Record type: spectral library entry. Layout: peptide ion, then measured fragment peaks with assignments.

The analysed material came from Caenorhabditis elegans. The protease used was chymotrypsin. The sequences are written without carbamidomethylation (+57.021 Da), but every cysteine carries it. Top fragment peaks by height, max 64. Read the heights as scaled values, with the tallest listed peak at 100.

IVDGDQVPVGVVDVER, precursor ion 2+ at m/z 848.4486
[141.102, 1]
[169.097, 2]
[169.133, 1] <internal-VP-CO>
[173.056, 1] <internal-DG>
[175.119, 4] <y1>
[183.149, 1]
[185.165, 7] <a2>
[197.128, 2] <internal-VP>
[213.159, 3] <b2>
[215.102, 1] <internal-VD>
[228.135, 1] <internal-QV>
[239.212, 1]
[244.092, 2] <internal-DQ>
[254.150, 1] <internal-PVG>
[288.082, 5] <internal-DGD>
[301.114, 3] <internal-GDQ>
[305.109, 2]
[325.223, 1]
[352.107, 1]
[353.218, 2] <internal-VPVG>
[387.150, 2] <internal-VDGD>
[398.131, 2]
[400.183, 2] <internal-GDQV>
[403.230, 11] <y3>
[416.141, 6] <internal-DGDQ>
[452.176, 2]
[452.288, 2] <internal-PVGVV>
[454.229, 1]
[466.194, 1]
[470.187, 2]
[470.264, 1]
[482.223, 2] <b5-H2O>
[487.216, 2]
[497.201, 2]
[498.183, 2]
[500.236, 2] <b5>
[515.210, 7]
[517.263, 1]
[518.257, 3] <y4>
[521.082, 2]
[529.225, 2]
[567.316, 2] <internal-PVGVVD>
[583.273, 2]
[600.300, 1] <y5-NH3>
[617.325, 2] <y5>
[628.294, 3] <b6>
[684.404, 3]
[685.407, 15]
[716.393, 1] <y6>
[727.360, 1] <b7>
[773.416, 7] <y7>
[820.476, 3]
[872.482, 2] <y8>
[912.477, 2]
[951.529, 2] <y9-H2O>
[952.509, 4] <y9-NH3>
[969.536, 100] <y9>
[1028.485, 1]
[1068.606, 9] <y10>
[1179.639, 3] <y11-NH3>
[1196.665, 6] <y11>
[1311.695, 2] <y12>
[1368.712, 5] <y13>
[1483.739, 7] <y14>
How sure: 99%

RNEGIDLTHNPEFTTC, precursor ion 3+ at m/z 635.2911
[162.022, 17]
[166.087, 4]
[179.049, 65] <y1>
[199.108, 5] <internal-PE-CO>
[199.181, 18]
[203.103, 40] <internal-TT>
[212.103, 6] <internal-NP>
[219.044, 6]
[223.108, 7]
[226.155, 5]
[227.103, 14] <internal-PE>
[228.134, 4]
[240.134, 4]
[252.109, 8] <internal-HN>
[257.161, 5]
[262.086, 4] <y2-H2O>
[280.097, 31] <y2>
[311.171, 5]
[316.129, 5]
[319.108, 4]
[341.146, 5] <internal-NPE>
[345.123, 9]
[374.171, 10] <internal-PEF>
[385.219, 13]
[395.204, 8]
[398.241, 4]
[400.195, 4] <b3>
[413.215, 4]
[442.241, 4]
[452.225, 4]
[457.212, 9] <b4>
[469.313, 4]
[479.299, 4]
[497.309, 27]
[567.277, 6]
[570.298, 5] <b5>
[617.305, 5]
[685.327, 35] <b6>
[699.403, 4]
[748.369, 6]
[798.411, 12] <b7>
[841.477, 11]
[855.431, 8]
[871.459, 6] <a8>
[881.447, 16] <b8-H2O>
[899.458, 31] <b8>
[968.577, 6]
[992.485, 4]
[1008.522, 14] <a9>
[1018.508, 8] <b9-H2O>
[1036.518, 33] <b9>
[1043.572, 4]
[1053.542, 5]
[1067.643, 8]
[1122.564, 17] <a10>
[1133.530, 4] <b10-NH3>
[1150.560, 100] <b10>
[1247.614, 9] <b11>
[1269.659, 6]
[1348.659, 7] <a12>
[1359.632, 9] <b12-NH3>
[1376.656, 34] <b12>
[1523.720, 6] <b13>
[1606.762, 7] <b14-H2O>
How sure: 99%